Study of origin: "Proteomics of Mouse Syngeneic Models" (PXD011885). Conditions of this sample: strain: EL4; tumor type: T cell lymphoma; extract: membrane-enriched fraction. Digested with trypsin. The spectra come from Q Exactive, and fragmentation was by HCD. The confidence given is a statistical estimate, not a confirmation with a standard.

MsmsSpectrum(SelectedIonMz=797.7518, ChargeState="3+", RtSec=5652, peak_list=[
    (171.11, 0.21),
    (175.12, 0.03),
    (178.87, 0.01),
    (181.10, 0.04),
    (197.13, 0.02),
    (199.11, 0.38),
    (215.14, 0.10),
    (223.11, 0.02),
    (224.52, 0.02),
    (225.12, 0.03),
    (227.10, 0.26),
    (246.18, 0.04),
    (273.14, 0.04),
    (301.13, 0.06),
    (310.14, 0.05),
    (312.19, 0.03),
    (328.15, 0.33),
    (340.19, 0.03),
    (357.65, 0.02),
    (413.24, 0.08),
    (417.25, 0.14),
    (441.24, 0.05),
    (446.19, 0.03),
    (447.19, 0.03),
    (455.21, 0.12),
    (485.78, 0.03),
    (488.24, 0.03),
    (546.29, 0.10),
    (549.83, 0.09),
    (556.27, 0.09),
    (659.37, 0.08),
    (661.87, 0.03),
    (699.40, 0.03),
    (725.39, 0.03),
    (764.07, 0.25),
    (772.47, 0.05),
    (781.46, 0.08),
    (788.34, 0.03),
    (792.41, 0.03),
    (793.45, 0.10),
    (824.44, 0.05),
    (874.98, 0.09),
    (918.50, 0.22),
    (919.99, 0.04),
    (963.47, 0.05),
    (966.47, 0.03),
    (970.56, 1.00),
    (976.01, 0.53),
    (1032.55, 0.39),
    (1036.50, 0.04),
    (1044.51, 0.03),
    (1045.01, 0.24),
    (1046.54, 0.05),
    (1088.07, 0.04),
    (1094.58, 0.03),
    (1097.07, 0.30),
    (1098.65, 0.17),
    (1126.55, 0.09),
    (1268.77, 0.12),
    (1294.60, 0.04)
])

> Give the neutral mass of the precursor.
2390.234 Da, from (m/z − 1.00728) × 3.

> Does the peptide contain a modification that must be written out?
No, nothing to report.

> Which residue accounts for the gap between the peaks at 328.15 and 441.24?
Measured gap 113.09 versus residue mass 113.08: a match to leucine or isoleucine (L/I).

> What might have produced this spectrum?
TPEIDSYSTEGLKPTLLEGNVK (99%)

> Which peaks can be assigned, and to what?
171.11	a2
181.10	b2-18
197.13	internal-TL-18
199.11	b2
215.14	internal-TL
227.10	internal-PE
246.18	y2
310.14	b3-18
312.19	internal-PTL
328.15	b3
340.19	internal-PEI
413.24	a4
417.25	y4
441.24	b4
455.21	internal-PEID
485.78	y9^2+
546.29	y5
549.83	y10^2+
556.27	b5
659.37	y6
699.40	y13^2+
764.07	y21^3+
772.47	y7
793.45	y15^2+
874.98	y16^2+
918.50	y17^2+
970.56	y9
976.01	y18^2+
1032.55	y19^2+
1088.07	y20-18^2+
1097.07	y20^2+
1098.65	y10
1268.77	y12